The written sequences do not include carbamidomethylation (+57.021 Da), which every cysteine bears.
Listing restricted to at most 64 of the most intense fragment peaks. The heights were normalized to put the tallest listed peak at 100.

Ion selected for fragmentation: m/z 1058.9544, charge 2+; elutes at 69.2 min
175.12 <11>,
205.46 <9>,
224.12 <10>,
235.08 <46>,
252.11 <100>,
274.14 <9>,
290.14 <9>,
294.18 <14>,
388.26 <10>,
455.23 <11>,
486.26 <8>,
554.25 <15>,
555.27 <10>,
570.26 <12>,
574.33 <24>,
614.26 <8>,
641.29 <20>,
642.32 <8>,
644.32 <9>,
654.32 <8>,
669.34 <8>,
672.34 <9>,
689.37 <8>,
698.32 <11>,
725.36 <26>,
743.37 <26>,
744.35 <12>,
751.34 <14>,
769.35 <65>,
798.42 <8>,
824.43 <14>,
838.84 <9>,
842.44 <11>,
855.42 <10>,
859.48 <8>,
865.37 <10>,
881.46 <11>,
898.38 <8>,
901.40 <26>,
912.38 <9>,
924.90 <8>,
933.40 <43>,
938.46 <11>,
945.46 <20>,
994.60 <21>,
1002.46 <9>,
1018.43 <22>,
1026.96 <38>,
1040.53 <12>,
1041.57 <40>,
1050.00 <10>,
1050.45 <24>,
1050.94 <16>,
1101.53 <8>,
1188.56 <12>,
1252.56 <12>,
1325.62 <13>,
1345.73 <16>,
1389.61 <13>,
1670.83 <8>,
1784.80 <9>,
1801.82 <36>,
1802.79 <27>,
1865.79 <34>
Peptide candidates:
- NHPESYHSYM(+15.99)WNNFFK, near certain
Modifications: oxidation on M10
Chemical formula: C98H125N25O27S
Calculated monoisotopic mass: 2115.8897 Da
Error: +2.1 ppm
Share of listed intensity explained: 46%
Bonds covered: 8 of 15
Protein match: Glucosamine-6-phosphate deaminase 2 (GNPDA2, Q8TDQ7)
Organism: Homo sapiens
Neutral mass: 2115.894 Da
Order not shown by the fragments: N1-H2, P3-Y6, S8-Y9, F15-K16
Explained peaks: 224.12 [a(2)], 235.08 [b(2)-NH3], 252.11 [b(2)], 294.18 [y(2)], 614.26 [internal PESYH], 669.34 [y(5)], 838.84 [b(13)(2+)], 855.42 [y(6)], 865.37 [b(7)], 901.40 [y(14)-CH4SO(2+)], 912.38 [b(14)(2+)], 924.90 [y(14)-NH3(2+)], 933.40 [y(14)(2+)], 938.46 [y(7)-CH4SO], 1002.46 [y(7)], 1026.96 [p-CH4SO(2+)], 1050.45 [p-NH3(2+)], 1101.53 [y(8)-CH4SO], 1188.56 [y(9)-CH4SO], 1252.56 [y(9)], 1325.62 [y(10)-CH4SO], 1389.61 [y(10)], 1801.82 [y(14)-CH4SO], 1865.79 [y(14)]

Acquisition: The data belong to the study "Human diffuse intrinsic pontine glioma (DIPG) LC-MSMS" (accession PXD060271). Material from Homo sapiens was analysed. The digest was prepared with trypsin. Spectra were acquired by HCD fragmentation; the instrument was Q Exactive HF.